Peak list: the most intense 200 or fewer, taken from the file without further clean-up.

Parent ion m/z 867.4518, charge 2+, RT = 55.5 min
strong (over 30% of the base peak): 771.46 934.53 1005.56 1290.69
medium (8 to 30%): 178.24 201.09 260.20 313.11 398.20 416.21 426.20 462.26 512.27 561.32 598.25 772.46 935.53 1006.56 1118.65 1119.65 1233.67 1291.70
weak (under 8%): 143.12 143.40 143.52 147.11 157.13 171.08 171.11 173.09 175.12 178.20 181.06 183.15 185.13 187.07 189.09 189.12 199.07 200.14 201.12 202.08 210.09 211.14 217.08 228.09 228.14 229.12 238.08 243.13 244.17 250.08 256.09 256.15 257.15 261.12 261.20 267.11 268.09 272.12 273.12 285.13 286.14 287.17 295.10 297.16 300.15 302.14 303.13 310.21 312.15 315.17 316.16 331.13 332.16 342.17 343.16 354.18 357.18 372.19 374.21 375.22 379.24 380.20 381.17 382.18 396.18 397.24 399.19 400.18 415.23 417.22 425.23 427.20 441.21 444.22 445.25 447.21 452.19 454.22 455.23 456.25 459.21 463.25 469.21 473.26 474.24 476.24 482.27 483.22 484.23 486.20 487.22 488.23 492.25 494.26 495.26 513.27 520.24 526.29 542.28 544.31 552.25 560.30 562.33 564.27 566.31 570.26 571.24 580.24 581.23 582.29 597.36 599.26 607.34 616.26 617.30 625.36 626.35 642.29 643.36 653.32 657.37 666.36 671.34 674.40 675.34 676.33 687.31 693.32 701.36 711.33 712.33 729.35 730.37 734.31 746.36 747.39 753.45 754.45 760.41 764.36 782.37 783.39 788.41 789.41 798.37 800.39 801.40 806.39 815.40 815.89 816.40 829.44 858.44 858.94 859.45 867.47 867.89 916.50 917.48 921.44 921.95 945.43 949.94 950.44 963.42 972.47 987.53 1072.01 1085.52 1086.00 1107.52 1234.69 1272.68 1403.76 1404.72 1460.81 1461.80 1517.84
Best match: ESGGLGDLAYPLVSDLK, 99%
PTMs: none
Molecular formula: C77H124N18O27
Mass error: +0.4 ppm
Neutral mass: 1732.889 Da
Peak annotations: y1+ (147.11), internal LA-CO (157.13), internal PL-CO (183.15), internal LA (185.13), a2+ (189.09), b2-H2O+ (199.07), internal DL-CO (201.12), internal SGG (202.08), internal PL (211.14), b2+ (217.08), internal GGL (228.14), internal DL (229.12), b3-H2O+ (256.09), y2+ (260.20), internal YP (261.12), y2+ isotope (261.20), internal LGD (286.14), internal VSD (302.14), a4+ (303.13), internal PLV (310.21), b4-H2O+ (313.11), internal SGGL (315.17), b4+ (331.13), internal AYP (332.16), internal GLGD (343.16), internal GDLA (357.18), internal YPL (374.21), y3+ (375.22), b5-H2O+ (426.20), y4+ (462.26), b6-H2O+ (483.22), internal PLVSD (512.27), y5+ (561.32), y5+ isotope (562.33), b7-H2O+ (598.25), b7+ (616.26), internal PLVSDL (625.36), y6+ (674.40), b8-H2O+ (711.33), b8+ (729.35), y7-H2O+ (753.45), y7-H2O+ isotope (754.45), y7+ (771.46), y7+ isotope (772.46), b9-H2O+ (782.37), prec-H2O++ (858.44), prec-NH3++ (858.94), y8+ (934.53), y8+ isotope (935.53), b10-H2O+ (945.43), y9+ (1005.56), y9+ isotope (1006.56), y10+ (1118.65), y10+ isotope (1119.65), y11+ (1233.67), y11+ isotope (1234.69), y12-H2O+ (1272.68), y12+ (1290.69), y12+ isotope (1291.70), y14+ (1460.81), y15+ (1517.84)

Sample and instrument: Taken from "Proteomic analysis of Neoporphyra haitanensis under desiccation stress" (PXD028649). Sample organism: Pyropia haitanensis. Proteins were cut into peptides with trypsin. Which instrument and fragmentation? Orbitrap Fusion Lumos and HCD.